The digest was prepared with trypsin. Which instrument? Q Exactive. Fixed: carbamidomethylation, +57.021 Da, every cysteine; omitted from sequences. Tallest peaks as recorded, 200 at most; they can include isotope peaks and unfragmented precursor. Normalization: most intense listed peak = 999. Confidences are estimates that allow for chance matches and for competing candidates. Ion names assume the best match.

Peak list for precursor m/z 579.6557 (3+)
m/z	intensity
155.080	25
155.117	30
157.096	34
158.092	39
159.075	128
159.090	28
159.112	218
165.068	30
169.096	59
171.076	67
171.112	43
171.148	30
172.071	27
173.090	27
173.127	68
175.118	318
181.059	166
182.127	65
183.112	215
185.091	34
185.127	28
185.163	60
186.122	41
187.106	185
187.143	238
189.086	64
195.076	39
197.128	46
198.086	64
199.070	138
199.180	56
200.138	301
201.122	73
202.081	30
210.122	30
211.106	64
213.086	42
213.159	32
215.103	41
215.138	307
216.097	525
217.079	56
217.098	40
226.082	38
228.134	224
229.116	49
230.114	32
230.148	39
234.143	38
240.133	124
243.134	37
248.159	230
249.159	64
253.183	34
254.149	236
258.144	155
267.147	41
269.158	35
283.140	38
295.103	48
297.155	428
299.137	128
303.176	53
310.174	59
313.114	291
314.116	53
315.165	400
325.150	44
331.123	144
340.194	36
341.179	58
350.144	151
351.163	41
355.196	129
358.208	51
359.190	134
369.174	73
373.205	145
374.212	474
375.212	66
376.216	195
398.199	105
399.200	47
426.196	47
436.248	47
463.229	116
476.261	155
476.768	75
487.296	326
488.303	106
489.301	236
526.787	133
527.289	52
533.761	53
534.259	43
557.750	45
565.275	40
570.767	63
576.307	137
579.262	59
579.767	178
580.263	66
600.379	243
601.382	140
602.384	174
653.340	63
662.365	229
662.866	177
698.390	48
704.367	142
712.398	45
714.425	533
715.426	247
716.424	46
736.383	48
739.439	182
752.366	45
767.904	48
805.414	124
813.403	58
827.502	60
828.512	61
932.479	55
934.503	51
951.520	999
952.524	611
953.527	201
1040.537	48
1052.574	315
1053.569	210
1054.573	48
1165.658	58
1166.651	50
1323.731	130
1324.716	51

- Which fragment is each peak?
  y2 +TK (248.159), y3 +Q (376.216), y4 +I (489.301), y5 +I (602.384), y6 +H (739.439), y8 +PD (951.520), y8++ (476.261), y9 +T (1052.574), y9++ (526.787), y10 +L (1165.658), y12 +GT (1323.731), y12++ (662.365), b2 +VS (187.106), b3 +Q (315.165), y2-H2O (230.148), y3-H2O (358.208), y3-NH3 (359.190), y8-NH3 (934.503), b2-H2O (169.096), b3-H2O (297.155), a2 (159.112), VGT-H2O internal (240.133), VGT internal (258.144), PDH internal (350.144), GTLT internal (373.205), PDHI internal (463.229), PDHII internal (576.307), PDHIIQ internal (704.367), y9++ 13C (527.289), y12++ 13C (662.866), y8 13C (952.524), y8 13C2 (953.527), y9 13C (1053.569), y9 13C2 (1054.573)

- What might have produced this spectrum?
  1. VSQVGTLTPDHIIQTK (prob. 0.99)

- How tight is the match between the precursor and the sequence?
  By calculation the m/z is 579.6562, which means an error of -0.9 ppm.